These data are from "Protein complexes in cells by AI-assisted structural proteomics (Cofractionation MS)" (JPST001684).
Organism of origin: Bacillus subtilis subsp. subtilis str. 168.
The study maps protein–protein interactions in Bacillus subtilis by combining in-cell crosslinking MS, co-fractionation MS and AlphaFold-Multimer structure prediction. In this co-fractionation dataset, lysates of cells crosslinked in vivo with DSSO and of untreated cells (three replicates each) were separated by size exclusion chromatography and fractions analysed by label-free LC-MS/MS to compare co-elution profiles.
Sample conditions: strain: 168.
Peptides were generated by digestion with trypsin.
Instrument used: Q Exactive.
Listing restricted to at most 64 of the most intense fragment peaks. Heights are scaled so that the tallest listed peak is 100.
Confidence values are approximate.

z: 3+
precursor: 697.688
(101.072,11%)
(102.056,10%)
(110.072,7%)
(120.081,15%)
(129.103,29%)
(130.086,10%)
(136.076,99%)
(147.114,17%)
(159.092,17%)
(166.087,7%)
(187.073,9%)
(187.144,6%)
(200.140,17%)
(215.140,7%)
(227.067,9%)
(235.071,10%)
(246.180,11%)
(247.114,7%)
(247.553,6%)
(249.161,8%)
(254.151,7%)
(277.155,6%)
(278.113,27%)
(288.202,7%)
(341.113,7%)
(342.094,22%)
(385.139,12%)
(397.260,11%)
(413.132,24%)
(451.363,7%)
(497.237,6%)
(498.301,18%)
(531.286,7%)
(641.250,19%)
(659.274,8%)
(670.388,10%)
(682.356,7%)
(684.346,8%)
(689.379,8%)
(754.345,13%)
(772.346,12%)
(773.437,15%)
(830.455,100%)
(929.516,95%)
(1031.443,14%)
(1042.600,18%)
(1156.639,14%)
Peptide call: QDDAAGTLYNIVGFQTHLK, 99%
Calculated mass: 2090.0433 Da
Matched intensity: 80%
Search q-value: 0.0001
Organism: Bacillus subtilis
Residues the ladder does not order: Q1-T7, F14-Q15, H17-L18
Ion assignments: 101.072 [a1]; 110.072 [imm. H]; 120.081 [imm. F]; 129.103 [y1-H2O]; 130.086 [y1-NH3]; 136.076 [imm. Y]; 147.114 [y1]; 187.073 [DA internal]; 187.144 [TL-CO internal]; 215.140 [TL internal]; 227.067 [b2-NH3]; 249.161 [LY-CO internal]; 277.155 [LY internal]; 278.113 [YN internal]; 341.113 [b3-H2O]; 342.094 [b3-NH3]; 397.260 [y3]; 413.132 [b4-NH3]; 498.301 [y4]; 641.250 [b7-H2O]; 659.274 [b7]; 754.345 [b8-H2O]; 772.346 [b8]; 773.437 [y6]; 830.455 [y7]; 929.516 [y8]; 1031.443 [b10-H2O]; 1042.600 [y9]; 1156.639 [y10]